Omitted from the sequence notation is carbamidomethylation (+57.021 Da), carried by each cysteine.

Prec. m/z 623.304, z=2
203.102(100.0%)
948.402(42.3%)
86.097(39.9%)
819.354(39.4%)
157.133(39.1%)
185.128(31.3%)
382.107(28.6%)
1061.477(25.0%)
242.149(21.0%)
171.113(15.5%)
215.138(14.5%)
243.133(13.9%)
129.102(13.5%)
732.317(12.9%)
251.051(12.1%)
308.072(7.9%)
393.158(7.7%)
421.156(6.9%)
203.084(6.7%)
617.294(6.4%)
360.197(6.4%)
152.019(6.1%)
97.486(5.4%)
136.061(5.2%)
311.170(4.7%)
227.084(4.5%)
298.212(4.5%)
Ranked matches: {"AILESDQEQGR": "near certain, 99%"}
Elemental formula: C50H84N16O21
Backbone bonds with an ion: 6 of 10
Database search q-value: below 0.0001
Protein: Secernin 1 (SCRN1, A0A5F7ZWV4)
Location: 356-366
Precursor neutral mass: 1244.593 Da
Ions assigned:
- imm. L/I, 86.097
- a2, 157.133
- b2, 185.128
- internal-LE-CO, 215.138
- internal-LE, 243.133
- b3, 298.212
- y3, 360.197
- y5, 617.294
- y6, 732.317
- y7, 819.354
- y8, 948.402
- y9, 1061.477

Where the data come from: Organisms in this study: Macaca mulatta and Rattus norvegicus. Sample conditions: material: dorsolateral prefrontal cortex; time: 7 years of age; age group: young; extract: heat-stable fraction, total lysate (unenriched). The sample was digested using trypsin. Instrument: Q Exactive.